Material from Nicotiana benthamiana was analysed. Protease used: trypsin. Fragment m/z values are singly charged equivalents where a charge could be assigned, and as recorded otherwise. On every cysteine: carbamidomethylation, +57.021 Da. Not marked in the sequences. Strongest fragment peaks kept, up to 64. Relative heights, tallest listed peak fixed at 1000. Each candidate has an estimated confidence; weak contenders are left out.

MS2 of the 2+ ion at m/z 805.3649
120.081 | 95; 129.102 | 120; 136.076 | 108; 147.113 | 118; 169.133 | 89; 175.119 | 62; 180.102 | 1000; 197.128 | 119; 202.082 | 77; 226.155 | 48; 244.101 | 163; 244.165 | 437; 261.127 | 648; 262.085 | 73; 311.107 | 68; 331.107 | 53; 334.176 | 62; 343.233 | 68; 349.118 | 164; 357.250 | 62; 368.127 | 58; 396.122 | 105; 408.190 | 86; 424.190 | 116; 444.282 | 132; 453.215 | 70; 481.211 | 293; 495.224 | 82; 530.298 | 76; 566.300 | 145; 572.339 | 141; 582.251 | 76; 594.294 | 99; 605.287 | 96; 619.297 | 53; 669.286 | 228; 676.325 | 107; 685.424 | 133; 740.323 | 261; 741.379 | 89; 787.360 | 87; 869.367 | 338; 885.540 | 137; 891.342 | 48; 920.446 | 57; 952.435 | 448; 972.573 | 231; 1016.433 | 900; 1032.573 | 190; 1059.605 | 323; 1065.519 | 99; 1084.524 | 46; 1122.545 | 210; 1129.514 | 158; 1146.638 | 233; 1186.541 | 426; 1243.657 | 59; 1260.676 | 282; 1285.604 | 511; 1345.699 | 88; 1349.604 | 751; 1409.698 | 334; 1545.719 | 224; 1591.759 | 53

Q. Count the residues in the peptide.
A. The peptide has 15 residues.

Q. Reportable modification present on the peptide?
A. Yes, specifically oxidation on M2 and oxidation on M14.

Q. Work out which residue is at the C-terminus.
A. Lysine, i.e. K.

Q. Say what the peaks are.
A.
- 1016.433: y10
- 1349.604: y13
- 261.127: b2
- 1285.604: y13-CH4SO
- 952.435: y10-CH4SO
- 1186.541: y12
- 869.367: y9
- 481.211: b4
- 740.323: y8
- 669.286: y7
- 1122.545: y12-CH4SO
- 349.118: SGGM(+15.99) internal
- 1129.514: y11
- 566.300: a5
- 129.102: y1-H2O
- 197.128: b2-CH4SO
- 147.113: y1
- 424.190: b3
- 136.076: imm. Y
- 676.325: y8-CH4SO
- 1065.519: y11-CH4SO
- 594.294: b5
- 605.287: y7-CH4SO
- 120.081: imm. F
- 408.190: y4
- 495.224: y5
- 202.082: SGG internal
- 530.298: b5-CH4SO
- 582.251: y6
- 262.085: GGM(+15.99) internal
- 453.215: a4
- 334.176: YGI internal
- 368.127: M(+15.99)YG internal

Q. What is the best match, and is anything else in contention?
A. LM(+15.99)YGIFEASSSGGM(+15.99)K (almost certain, 99%)

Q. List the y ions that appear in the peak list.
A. y1, y4, y5, y6, y7, y8, y9, y10, y11, y12 and y13.